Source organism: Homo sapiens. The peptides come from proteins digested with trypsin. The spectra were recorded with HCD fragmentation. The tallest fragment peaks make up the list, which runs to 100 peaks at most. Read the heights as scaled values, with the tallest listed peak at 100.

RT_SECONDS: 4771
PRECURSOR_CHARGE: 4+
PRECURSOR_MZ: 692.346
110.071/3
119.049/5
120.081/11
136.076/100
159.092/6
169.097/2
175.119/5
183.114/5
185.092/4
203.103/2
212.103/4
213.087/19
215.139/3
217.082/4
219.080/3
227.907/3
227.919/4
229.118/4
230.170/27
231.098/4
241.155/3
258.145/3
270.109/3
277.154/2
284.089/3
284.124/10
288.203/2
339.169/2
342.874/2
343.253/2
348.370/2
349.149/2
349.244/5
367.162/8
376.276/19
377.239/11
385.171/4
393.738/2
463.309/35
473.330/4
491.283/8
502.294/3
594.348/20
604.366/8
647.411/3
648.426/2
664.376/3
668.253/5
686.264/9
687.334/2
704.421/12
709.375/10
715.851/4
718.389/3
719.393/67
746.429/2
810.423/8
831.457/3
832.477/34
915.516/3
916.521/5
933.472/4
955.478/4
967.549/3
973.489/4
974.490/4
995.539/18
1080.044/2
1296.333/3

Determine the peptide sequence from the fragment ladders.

The neutral mass is 2765.355 Da for the 4+ precursor at m/z 692.346.

Series: y; read from: C-terminus; start: water plus a proton (19.018):
y1 376.276: +357.258 = K(+229.16)
y2 463.309: +87.033 = S
y3 594.348: +131.039 = M
y4 709.375: +115.027 = D
y5 810.423: +101.048 = T
y6 973.489: +163.066 = Y
Delta mass, final y ion to intact peptide (MH+): 1792.87 = residues not identified by this step

b series, reading in from the N-terminus, initial value a proton (1.007):
b1 377.239: +376.232 = F with the terminal +229.16
b2 491.283: +114.044 = N
b3 604.366: +113.083 = L/I
b4 719.393: +115.027 = D
b5 832.477: +113.084 = L/I
b6 995.539: +163.062 = Y

Between the cleavages of b 995.539 and y 973.489, by the precursor mass: 798.34 = residues not identified by this step

Partial sequence: (tmt)-FNLDLY{798.34}YTDMSK(tmt). Mass does not tell L from I, so L stands for either.

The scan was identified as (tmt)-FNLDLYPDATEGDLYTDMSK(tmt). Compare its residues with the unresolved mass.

798.34 = PDATEGDL (calculated 798.340)
The peptide's calculated mass is 2765.351 Da.

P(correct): 0.99
Labelled peaks:
376.276  y1
463.309  y2
594.348  y3
709.375  y4
810.423  y5
973.489  y6
377.239  b1
491.283  b2
604.366  b3
719.393  b4
832.477  b5
995.539  b6
955.478  y6-H2O
349.244  a1
967.549  a6
185.092  PD-CO internal
203.103  TE-CO internal
213.087  PD internal
217.082  TD internal
219.080  MS internal
229.118  LD internal
231.098  TE internal
277.154  LY internal
284.124  PDA internal
385.171  PDAT internal
120.081  immonium F
136.076  immonium Y
230.170  cleaved tag
974.490  y6 isotope